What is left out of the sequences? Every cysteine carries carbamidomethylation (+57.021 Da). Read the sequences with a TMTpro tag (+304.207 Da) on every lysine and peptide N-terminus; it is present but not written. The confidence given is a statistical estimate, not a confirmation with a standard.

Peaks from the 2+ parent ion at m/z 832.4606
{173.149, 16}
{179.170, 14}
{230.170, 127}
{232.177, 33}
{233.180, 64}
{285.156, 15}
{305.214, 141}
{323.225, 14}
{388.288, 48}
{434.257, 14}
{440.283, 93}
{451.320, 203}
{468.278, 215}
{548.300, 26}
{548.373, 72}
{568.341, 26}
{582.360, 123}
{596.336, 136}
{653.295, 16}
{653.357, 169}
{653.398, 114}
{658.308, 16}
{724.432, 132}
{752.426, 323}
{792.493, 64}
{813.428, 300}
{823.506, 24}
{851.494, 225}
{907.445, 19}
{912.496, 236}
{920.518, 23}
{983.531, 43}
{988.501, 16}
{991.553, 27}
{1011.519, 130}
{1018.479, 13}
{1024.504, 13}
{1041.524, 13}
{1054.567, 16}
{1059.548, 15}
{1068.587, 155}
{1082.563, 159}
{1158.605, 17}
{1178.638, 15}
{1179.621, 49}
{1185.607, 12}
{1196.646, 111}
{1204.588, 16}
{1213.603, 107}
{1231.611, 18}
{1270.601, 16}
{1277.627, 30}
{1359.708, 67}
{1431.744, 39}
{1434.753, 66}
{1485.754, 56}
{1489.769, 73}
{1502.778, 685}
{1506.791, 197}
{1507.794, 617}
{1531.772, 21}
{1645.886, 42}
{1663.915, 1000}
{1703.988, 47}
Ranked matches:
1. YQGVVCAMK: very strong
Elemental formula: C61[13C]14H124N14[15N]4O19S2 | Calculated monoisotopic mass: 1662.9083 Da | Precursor mass error: -1.0 ppm | Explained intensity: 61% | Cleavages seen: 8 of 8 | Precursor neutral mass: 1662.907 Da
Peaks accounted for:
QGV internal: 285.156
whole tag: 305.214
a1: 440.283
y1: 451.320
b1: 468.278
a2: 568.341
y2: 582.360
b2: 596.336
b3: 653.357
y3: 653.398
a4: 724.432
b4: 752.426
y4: 813.428
b5: 851.494
y5: 912.496
a6: 983.531
b6: 1011.519
a7: 1054.567
y7: 1068.587
b7: 1082.563
y8-NH3: 1179.621
a8: 1185.607
y8: 1196.646
b8: 1213.603
p: 1663.915
Probable co-eluting peptide: ENPNQTAVIKPFPK, charge 3, m/z 832.50; its peaks: b2 548.300, y2 548.373, y4 792.493, b6 988.501, b8 1158.605, b10 1703.988

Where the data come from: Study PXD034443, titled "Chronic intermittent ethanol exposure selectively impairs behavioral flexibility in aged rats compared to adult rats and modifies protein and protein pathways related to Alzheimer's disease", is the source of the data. This sample is of Rattus norvegicus origin. Proteins were subjected to digestion with trypsin. The mass spectrometer was Q Exactive HF.